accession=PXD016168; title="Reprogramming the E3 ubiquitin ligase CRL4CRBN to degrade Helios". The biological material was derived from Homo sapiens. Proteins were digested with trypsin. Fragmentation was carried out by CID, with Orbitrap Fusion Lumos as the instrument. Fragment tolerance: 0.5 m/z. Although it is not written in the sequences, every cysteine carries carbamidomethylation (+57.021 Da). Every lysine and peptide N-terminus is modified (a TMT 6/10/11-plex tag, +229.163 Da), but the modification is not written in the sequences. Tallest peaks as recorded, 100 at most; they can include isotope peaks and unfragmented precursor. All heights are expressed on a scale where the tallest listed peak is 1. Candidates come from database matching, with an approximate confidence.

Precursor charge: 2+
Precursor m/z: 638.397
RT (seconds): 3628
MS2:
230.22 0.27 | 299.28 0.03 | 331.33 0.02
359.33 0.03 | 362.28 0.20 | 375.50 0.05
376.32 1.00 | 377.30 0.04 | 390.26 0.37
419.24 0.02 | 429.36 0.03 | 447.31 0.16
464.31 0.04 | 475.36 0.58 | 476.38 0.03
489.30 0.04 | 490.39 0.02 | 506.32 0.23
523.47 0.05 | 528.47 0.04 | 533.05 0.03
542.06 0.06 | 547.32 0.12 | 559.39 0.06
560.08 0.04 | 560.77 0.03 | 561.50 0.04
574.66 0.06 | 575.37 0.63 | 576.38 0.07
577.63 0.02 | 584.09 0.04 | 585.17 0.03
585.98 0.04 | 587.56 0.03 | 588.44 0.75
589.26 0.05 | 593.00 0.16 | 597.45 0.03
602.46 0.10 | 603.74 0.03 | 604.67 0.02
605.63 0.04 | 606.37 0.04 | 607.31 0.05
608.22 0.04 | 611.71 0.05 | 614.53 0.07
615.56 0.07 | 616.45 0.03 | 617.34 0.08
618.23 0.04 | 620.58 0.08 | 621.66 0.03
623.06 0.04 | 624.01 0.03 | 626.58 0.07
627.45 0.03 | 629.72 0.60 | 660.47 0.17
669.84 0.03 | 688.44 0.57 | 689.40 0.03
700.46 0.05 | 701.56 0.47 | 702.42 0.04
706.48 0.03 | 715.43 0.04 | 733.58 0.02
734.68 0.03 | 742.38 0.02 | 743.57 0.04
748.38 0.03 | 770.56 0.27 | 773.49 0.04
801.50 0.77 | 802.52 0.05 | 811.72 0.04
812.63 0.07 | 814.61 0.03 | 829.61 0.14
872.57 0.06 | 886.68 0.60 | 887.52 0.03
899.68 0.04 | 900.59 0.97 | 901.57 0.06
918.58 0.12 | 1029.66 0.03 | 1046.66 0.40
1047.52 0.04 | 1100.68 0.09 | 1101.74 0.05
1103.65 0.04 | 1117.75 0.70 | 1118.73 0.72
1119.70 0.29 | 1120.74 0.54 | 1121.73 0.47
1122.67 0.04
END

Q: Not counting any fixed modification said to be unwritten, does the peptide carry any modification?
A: None to report.

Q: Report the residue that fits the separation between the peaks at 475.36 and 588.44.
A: Observed 113.08, residue mass 113.08, matched to leucine or isoleucine (L/I).

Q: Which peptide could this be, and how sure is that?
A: CGQILVK - 0.99

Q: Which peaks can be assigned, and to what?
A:
  376.32 y1+
  900.59 b6+
  801.50 b5+
  588.44 y3+
  575.37 b3+
  886.68 y6+
  629.72 precursor-H2O++
  475.36 y2+
  688.44 b4+
  701.56 y4+
  390.26 b1+
  362.28 a1+
  660.47 a4+
  447.31 b2+
  829.61 y5+
  547.32 a3+
  812.63 y5-NH3+
  576.38 b3+ isotope
  901.57 b6+ isotope
  589.26 y3+ isotope
  802.52 b5+ isotope
  377.30 y1+ isotope
  702.42 y4+ isotope
  887.52 y6+ isotope
  689.40 b4+ isotope
  429.36 b2-H2O+
  359.33 y1-NH3+
  476.38 y2+ isotope
  419.24 a2+

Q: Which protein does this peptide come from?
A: Zinc finger and BTB domain-containing protein 1 (ZBTB1, Q9Y2K1), residues 453 to 459.

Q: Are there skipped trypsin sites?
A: The peptide contains none.